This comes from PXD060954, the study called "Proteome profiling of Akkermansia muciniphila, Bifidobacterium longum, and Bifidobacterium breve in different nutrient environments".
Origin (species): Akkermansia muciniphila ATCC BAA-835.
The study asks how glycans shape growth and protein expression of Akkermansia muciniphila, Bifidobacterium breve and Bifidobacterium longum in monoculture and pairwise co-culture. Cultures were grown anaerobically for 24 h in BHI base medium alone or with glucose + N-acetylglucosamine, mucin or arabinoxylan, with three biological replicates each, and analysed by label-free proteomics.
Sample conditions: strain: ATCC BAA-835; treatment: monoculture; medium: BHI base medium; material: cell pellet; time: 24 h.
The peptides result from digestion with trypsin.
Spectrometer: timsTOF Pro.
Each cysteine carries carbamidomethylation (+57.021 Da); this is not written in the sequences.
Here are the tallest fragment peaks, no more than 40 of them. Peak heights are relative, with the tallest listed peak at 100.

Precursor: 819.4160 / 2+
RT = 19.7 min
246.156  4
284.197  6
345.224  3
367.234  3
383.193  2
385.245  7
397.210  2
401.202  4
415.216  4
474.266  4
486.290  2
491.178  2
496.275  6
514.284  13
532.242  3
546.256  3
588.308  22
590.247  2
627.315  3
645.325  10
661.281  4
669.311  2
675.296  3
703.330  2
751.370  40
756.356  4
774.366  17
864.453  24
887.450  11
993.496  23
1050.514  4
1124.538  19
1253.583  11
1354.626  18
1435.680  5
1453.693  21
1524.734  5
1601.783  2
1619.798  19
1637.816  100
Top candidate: IAVTEMELYNEVAR, probability 0.99
Modifications: none
Chemical formula: C71H116N18O24S
Precursor error: +2.7 ppm
Share of listed intensity explained: 89%
Cleavages seen: 12 of 13
Protein: Trigger factor (tig, B2UQZ3)
Stretches of unproven order: A13-R14
Assignments: y2 at 246.16; b3 at 284.20; y3 at 345.22; b4-H2O at 367.23; b4 at 385.25; int AVTE at 401.20; y4 at 474.27; a5 at 486.29; int TEME at 491.18; b5-H2O at 496.28; b5 at 514.28; y5 at 588.31; b6-H2O at 627.32; b6 at 645.33; y6 at 751.37; b7-H2O at 756.36; b7 at 774.37; y7 at 864.45; b8 at 887.45; y8 at 993.50; b9 at 1050.51; y9 at 1124.54; y10 at 1253.58; y11 at 1354.63; y12-H2O at 1435.68; y12 at 1453.69; y13 at 1524.73; parent at 1637.82